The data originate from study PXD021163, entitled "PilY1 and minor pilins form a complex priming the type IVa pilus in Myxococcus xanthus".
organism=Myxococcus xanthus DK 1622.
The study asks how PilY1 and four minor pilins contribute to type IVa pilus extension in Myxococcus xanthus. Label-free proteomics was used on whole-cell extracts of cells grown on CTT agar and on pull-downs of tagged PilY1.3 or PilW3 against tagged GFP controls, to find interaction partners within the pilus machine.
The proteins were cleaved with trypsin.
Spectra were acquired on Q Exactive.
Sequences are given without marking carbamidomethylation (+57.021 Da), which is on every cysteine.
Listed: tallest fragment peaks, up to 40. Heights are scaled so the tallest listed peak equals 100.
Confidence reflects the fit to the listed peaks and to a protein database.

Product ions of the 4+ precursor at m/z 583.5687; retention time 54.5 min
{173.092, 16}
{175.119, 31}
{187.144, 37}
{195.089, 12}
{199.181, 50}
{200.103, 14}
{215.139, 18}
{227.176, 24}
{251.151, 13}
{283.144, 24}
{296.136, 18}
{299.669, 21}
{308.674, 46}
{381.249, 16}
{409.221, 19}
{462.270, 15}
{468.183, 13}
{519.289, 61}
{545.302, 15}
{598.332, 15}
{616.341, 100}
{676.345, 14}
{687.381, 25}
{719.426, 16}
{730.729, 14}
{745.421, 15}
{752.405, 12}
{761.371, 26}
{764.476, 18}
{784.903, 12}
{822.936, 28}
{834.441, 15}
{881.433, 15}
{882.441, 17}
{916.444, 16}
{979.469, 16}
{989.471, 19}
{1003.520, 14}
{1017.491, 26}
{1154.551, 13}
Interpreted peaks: 175.119 is y1, 462.270 is y4, 519.289 is y5, 616.341 is y6, 308.674 is y6++, 687.381 is y7, 916.444 is y9, 1017.491 is y10, 1154.551 is y11, 784.903 is y15++, 834.441 is y16++, 822.936 is b16++, 598.332 is y6-H2O, 299.669 is y6-H2O++, 187.144 is int LT-CO, 195.089 is int GH, 215.139 is int LT, 251.151 is int HL, 296.136 is int TGH, 409.221 is int LTGH, 468.183 is int HTND
Candidate: AALTGHLVLSTLHTNDAPGTVSR
Estimated confidence: 90%
Molecular formula: C100H167N31O33 | Monoisotopic mass: 2330.2343 Da | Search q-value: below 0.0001 | From protein: Type IV pilus assembly ATPase PilB (pilB, Q1D098) | Residues: 404-426 | Taxon: Myxococcus xanthus | Precursor neutral mass: 2330.246 Da